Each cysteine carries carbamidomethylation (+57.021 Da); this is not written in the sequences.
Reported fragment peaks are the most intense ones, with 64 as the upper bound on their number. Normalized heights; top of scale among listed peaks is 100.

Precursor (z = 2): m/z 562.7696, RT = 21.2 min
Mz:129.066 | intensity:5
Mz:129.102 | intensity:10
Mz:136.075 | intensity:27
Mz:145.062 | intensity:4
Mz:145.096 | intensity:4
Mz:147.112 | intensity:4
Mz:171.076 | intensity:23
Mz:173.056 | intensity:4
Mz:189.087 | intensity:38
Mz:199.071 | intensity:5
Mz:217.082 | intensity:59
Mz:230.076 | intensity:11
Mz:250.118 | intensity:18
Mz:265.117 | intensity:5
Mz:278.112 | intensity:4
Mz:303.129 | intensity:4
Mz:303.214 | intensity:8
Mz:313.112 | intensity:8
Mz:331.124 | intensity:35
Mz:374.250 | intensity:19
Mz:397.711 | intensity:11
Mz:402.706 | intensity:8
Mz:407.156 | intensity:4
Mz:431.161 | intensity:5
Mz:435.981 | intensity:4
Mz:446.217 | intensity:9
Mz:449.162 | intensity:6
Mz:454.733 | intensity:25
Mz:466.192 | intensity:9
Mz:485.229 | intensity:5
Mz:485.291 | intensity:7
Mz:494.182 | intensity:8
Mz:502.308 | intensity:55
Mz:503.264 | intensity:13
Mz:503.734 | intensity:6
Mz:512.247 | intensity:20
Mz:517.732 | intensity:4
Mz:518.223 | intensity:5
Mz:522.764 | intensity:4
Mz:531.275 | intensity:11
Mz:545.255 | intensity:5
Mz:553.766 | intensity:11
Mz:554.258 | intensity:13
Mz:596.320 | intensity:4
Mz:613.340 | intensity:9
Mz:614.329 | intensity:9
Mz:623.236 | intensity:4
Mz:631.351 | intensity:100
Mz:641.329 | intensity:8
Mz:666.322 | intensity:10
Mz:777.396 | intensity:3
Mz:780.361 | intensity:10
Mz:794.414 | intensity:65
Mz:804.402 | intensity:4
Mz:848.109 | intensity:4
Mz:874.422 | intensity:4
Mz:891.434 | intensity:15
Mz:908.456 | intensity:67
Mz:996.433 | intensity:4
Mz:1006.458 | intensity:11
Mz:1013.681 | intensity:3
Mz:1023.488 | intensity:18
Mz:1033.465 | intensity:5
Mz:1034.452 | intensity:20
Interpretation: TDNYEQARK
Reliability: almost certain
Also possible: none close
Modifications: none
Formula: C46H73N15O18
Monoisotopic mass: 1123.5258 Da
Precursor error: -1.0 ppm
Bond coverage: 8 of 8
Protein: GDP-L-fucose synthase (GFUS, Q13630)
Residues: 313-321
Organism: Homo sapiens
Order not fixed by the main ion series: none
Identified fragments: y1 147.112, y2 303.214, y3 374.250, y4 502.308, y5 631.351, y6 794.414, y6²⁺ 397.711, y7 908.456, y7²⁺ 454.733, y8 1023.488, y8²⁺ 512.247, b2 217.082, b3 331.124, b4 494.182, b5 623.236, y1-H2O 129.102, y5-H2O 613.340, y5-NH3 614.329, y6-NH3 777.396, y7-NH3 891.434, y7-NH3²⁺ 446.217, y8-NH3 1006.458, y8-NH3²⁺ 503.734, b2-H2O 199.071, b3-H2O 313.112, a2 189.087, a3 303.129, a4 466.192, prec-H2O²⁺ 553.766, prec-NH3²⁺ 554.258, int DN 230.076, int NY-CO 250.118, int NY 278.112, int NYE 407.156, imm Y 136.075

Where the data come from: The sample was obtained from Homo sapiens. Fragmentation used: HCD.